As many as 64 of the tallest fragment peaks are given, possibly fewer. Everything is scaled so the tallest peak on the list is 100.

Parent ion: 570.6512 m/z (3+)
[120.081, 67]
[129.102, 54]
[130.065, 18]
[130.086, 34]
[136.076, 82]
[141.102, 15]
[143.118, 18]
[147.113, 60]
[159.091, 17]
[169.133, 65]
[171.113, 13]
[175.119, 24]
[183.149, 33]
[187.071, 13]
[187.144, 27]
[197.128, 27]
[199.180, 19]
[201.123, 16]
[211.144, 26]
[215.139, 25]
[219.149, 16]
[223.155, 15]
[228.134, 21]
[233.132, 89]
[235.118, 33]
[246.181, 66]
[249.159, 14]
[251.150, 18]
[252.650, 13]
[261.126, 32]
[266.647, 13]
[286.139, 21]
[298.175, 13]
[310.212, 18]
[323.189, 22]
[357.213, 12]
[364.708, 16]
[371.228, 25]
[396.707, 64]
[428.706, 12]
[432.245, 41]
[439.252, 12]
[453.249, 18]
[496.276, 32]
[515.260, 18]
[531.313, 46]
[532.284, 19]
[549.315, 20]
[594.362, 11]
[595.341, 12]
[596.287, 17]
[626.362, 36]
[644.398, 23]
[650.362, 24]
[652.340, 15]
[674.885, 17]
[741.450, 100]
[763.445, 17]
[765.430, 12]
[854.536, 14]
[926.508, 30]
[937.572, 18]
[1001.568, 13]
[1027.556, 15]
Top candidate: M[Oxidation]ITPHIM[Oxidation]IPLVGEVK
Confidence: high, 99%
Chemical formula: C77H132N18O21S2 | Calculated mass: 1708.9256 Da | Precursor error: +3.6 ppm | Cleavages seen: 12 of 14 | Precursor neutral mass: 1708.932 Da | Stretches of unproven order: M1-I2, G12-E13
Ion assignments: {"129.102": "y1-H2O", "130.086": "y1-NH3", "147.113": "y1", "197.128": "b2-CH4SO", "233.132": "a2", "246.181": "y2", "261.126": "b2", "286.139": "int(VGE)", "298.175": "b3-CH4SO", "310.212": "int(PLV)", "357.213": "y3-H2O", "371.228": "y7(2+)", "428.706": "b7(2+)", "432.245": "y4", "496.276": "int(PLVGE)", "531.313": "y5", "532.284": "b5-CH4SO", "549.315": "y10-NH3(2+)", "594.362": "y11-CH4SO(2+)", "595.341": "int(PLVGEV)", "596.287": "b5", "626.362": "y11(2+)", "644.398": "y6", "674.885": "y12(2+)", "741.450": "y7", "854.536": "y8", "937.572": "y9-CH4SO", "1001.568": "y9"}

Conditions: Cleavage enzyme: trypsin. Fragment spectra were generated by HCD and measured on Q Exactive.